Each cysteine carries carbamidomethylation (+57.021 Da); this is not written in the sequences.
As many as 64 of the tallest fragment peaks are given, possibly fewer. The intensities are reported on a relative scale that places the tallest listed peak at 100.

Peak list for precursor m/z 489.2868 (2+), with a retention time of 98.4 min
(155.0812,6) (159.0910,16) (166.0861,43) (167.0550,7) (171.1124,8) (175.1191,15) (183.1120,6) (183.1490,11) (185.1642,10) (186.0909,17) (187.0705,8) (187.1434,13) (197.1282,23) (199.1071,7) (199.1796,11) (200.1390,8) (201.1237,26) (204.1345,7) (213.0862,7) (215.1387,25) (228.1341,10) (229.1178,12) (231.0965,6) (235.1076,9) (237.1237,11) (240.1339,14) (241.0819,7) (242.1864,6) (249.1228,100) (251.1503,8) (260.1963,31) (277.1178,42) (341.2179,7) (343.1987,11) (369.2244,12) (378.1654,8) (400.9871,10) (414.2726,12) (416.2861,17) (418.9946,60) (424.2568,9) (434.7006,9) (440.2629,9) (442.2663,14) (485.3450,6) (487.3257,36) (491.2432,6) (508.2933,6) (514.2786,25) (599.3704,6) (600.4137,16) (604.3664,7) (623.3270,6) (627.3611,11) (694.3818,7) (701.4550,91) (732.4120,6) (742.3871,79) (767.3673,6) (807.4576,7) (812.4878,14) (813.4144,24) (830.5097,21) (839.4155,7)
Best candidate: FETLAGVIK
How sure: 99%
Competing matches: none in contention
Monoisotopic mass: 976.5593 Da | Share of listed intensity explained: 34% | Backbone bonds with an ion: 5 of 8 | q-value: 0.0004 | Protein: Diaminopimelate epimerase (dapF, O67693) | Residues the ladder does not order: F1-E2, G6-V7, I8-K9
Peak labels:
y2	260.1963
y4	416.2861
y5	487.3257
y7	701.4550
b2	277.1178
b3	378.1654
y2-H2O	242.1864
y8-H2O	812.4878
a2	249.1228
int(AGV)	228.1341
int(LAGV)	341.2179
int(TLAG)	343.1987

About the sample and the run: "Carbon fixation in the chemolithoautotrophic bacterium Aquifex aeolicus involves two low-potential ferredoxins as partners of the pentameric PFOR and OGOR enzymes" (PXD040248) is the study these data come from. The origin of the sample is Aquifex aeolicus. Experimental condition: strain: VF5; material: cells; medium: SME mineral medium with thiosulfate under H2/CO2; time: late exponential phase; extract: total protein extract (5% SDS), S-Trap digestion. The digesting enzyme was trypsin. Peptides were fragmented with HCD and the spectra were recorded on Q Exactive.